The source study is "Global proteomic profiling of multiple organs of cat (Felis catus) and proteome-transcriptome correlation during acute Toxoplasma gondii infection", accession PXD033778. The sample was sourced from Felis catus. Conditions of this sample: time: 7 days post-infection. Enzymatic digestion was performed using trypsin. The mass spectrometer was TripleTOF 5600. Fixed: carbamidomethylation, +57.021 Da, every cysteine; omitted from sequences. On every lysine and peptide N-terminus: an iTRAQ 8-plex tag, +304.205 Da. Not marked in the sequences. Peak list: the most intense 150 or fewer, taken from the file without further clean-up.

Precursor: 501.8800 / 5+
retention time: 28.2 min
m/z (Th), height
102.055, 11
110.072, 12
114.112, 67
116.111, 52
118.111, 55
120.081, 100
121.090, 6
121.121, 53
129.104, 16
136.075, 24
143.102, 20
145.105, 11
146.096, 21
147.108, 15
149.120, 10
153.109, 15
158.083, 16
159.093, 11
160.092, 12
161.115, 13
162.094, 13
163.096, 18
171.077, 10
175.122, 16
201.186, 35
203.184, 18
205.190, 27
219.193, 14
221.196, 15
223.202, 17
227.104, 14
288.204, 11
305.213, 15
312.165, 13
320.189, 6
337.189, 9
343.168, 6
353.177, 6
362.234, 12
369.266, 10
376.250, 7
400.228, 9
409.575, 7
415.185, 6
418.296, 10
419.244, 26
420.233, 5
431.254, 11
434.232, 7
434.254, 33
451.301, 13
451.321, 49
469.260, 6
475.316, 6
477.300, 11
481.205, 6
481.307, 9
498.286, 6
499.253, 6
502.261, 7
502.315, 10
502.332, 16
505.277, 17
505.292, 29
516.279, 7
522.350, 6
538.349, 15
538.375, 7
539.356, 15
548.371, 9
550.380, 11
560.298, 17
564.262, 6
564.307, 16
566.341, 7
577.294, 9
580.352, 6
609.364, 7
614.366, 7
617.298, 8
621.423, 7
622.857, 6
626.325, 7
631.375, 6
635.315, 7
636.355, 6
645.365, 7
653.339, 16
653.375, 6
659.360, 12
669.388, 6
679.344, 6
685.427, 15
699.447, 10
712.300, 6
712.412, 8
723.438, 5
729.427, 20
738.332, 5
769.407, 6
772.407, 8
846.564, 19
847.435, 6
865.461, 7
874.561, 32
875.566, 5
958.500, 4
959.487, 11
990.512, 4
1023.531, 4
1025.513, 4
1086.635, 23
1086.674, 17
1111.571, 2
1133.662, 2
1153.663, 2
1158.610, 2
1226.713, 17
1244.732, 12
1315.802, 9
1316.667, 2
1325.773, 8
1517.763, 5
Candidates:
1. KHPDASVNFSEFSK [0.99]
Bond coverage: 8 of 13
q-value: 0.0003
Measured neutral mass: 2504.364 Da
Ion assignments:
- reporter, 114.112
- reporter, 118.111
- reporter, 121.121
- reporter, 116.111
- y1, 451.321
- b2, 874.561
- b4, 1086.635
- b8++, 729.427
- a2, 846.564
- b6-H2O, 1226.713
- tag ion, 305.213
- y2, 538.349
- y3, 685.427
- immonium H, 110.072
- b6, 1244.732
- immonium E, 102.055
- b1++, 369.266
- b7-H2O, 1325.773
- y6-NH3++, 516.279
- b6-NH3++, 614.366
- b6++, 622.857
- precursor-H2O^5, 498.286
- y11-NH3, 1517.763
- b2 iso1, 875.566